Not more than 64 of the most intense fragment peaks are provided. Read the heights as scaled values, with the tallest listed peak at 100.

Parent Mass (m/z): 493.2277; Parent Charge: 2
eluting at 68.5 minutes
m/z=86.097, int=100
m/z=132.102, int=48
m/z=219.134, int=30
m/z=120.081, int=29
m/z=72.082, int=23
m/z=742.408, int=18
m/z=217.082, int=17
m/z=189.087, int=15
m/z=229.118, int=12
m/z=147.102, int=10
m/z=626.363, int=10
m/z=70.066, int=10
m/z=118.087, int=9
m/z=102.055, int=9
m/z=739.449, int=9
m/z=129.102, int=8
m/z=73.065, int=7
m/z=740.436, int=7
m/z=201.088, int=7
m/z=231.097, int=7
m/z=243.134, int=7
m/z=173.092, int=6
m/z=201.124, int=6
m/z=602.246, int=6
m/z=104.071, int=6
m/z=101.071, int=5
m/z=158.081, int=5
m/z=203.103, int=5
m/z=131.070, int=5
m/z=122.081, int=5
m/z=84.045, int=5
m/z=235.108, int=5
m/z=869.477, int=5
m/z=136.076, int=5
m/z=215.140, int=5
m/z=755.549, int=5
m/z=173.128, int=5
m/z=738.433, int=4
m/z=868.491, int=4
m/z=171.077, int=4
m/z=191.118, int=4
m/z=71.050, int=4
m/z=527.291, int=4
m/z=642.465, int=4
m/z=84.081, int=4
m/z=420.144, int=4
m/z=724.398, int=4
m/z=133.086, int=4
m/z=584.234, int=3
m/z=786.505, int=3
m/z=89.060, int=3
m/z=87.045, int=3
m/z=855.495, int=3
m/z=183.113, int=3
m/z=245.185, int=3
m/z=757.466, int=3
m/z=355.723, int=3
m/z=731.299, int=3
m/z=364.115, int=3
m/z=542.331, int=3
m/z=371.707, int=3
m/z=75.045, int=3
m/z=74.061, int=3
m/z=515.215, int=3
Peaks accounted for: 132.102 y1 +L; 219.134 y2 +S; 217.082 b2 +SE; 201.124 y2-H2O; 515.215 b6-H2O; 602.246 b7-H2O; 189.087 a2; 173.092 internal-TA; 235.108 internal-SF; 74.061 immonium T; 84.045 immonium E-H2O; 86.097 immonium L/I; 102.055 immonium E; 120.081 immonium F
Match: SESTAGSFSL
Confidence in the match: 85%
Alternative assignments: none of these, 15%
Elemental formula: C41H64N10O18 | Calculated monoisotopic mass: 984.4400 Da | Matched intensity: 50% | Bonds covered: 3 of 9 | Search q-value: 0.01 | Source protein: Tyrosine-protein kinase Lck (LCK, P06239) | Organism: Homo sapiens | Precursor neutral mass: 984.441 Da | Order not shown by the fragments: S1-E2, S3-F8

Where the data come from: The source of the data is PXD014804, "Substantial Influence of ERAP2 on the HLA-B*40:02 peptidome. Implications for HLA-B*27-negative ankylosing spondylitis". The specimen is from Homo sapiens. The study asks how the aminopeptidase ERAP2 shapes the peptide repertoire presented by HLA-B*40:02, an MHC class I allele linked to ankylosing spondylitis. HLA-B*40:02-bound peptides from wild-type and CRISPR ERAP2-knockout C1R-B*40:02 transfectant cells were compared by label-free quantitative LC-MS/MS, with three independent preparations per cell line. Conditions of this sample: strain: HMy2.C1R transfected with HLA-B*40:02; material: B lymphoblastoid cells; extract: HLA class I-bound peptides (W6/32 immunoaffinity, acid elution). Undigested sample; no protease applied. Fragmentation was carried out by HCD, with Q Exactive as the instrument.